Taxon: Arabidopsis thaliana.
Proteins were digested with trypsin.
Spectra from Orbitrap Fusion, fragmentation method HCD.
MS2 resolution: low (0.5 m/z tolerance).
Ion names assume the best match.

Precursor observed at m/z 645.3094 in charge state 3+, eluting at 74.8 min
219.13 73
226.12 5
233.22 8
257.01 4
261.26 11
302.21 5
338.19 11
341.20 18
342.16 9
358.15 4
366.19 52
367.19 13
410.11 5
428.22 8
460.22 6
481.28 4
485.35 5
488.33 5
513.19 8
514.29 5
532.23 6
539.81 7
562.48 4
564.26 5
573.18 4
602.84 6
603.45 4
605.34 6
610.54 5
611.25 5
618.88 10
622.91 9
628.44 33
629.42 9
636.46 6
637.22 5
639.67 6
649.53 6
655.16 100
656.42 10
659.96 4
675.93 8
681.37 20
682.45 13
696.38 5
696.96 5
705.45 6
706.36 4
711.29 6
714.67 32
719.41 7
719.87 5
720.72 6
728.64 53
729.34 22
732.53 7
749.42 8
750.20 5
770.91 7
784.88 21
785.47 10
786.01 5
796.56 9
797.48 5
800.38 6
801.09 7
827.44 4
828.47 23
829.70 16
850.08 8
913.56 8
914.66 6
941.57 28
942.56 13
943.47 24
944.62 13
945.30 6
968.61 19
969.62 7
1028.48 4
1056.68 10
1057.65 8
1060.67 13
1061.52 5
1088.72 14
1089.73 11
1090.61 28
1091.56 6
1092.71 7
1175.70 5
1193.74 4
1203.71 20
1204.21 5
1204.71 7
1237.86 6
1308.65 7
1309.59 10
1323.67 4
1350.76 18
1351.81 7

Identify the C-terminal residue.
S, that is, serine.

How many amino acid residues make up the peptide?
Residues: 16.

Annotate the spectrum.
- y10++, 605.34
- b4, 513.19
- b5 +D, 628.44
- b8 +PSR, 968.61
- b11 +PQD, 1308.65
- b11++, 655.16
- b12++ +F, 728.64
- a3, 338.19
- y2 or b2, 219.13
- b3 or y3, 366.19
- b13++ or y13++, 784.88
- b5 13C, 629.42
- b8 13C, 969.62

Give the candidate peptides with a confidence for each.
M[Oxidation]AFFDPSRPQDFLFIS
Assignment confidence: 99%
Competing matches: none close

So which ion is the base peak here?
m/z 655.16 = b11++; the first 11 residues (MAFFDPSRPQD), charge 2+.

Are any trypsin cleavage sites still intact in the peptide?
None present.

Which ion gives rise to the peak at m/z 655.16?
That's b11++ at m/z 655.16, in other words the first 11 residues (MAFFDPSRPQD), charge 2+.

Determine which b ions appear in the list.
b4, b5, b8, b11 and b12.